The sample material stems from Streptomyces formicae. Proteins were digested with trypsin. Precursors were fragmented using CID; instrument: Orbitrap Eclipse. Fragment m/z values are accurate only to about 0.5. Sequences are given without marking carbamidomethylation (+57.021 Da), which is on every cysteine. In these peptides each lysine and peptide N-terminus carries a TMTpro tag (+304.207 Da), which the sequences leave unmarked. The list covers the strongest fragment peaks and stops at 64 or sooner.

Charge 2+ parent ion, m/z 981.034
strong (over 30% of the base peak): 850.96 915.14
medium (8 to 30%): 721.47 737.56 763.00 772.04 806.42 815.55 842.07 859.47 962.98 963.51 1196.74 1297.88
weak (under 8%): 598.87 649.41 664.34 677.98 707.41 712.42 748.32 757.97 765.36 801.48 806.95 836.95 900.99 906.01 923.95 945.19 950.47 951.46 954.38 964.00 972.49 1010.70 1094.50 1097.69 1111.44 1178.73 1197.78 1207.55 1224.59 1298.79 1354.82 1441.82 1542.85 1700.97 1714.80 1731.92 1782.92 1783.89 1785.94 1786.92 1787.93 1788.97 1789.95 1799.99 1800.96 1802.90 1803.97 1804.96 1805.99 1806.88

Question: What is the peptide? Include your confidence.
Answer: {"KLCSVTGSTSAQN": "very high"}

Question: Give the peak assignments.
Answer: 664.34 [y7], 765.36 [y8], 1224.59 [y12], 737.56 [b1], 1010.70 [b3], 1097.69 [b4], 1196.74 [b5], 1297.88 [b6], 1354.82 [b7], 677.98 [b7^2], 1441.82 [b8], 721.47 [b8^2], 1542.85 [b9], 772.04 [b9^2], 815.55 [b10^2], 1700.97 [b11], 850.96 [b11^2], 915.14 [b12^2], 748.32 [y8-17], 1094.50 [y11-17], 1207.55 [y12-17], 1178.73 [b5-18], 763.00 [b9-18^2], 842.07 [b11-18^2], 1197.78 [b5 isotope], 1298.79 [b6 isotope]

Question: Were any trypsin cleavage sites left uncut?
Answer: 1 left uncut: after K1.

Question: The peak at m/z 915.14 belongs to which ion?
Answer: The ion b12^2 accounts for m/z 915.14: the first 12 residues (KLCSVTGSTSAQ), charge 2+.

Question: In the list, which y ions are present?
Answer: y7, y8 and y12.

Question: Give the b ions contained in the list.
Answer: b1, b3, b4, b5, b6, b7, b8, b9, b10, b11 and b12.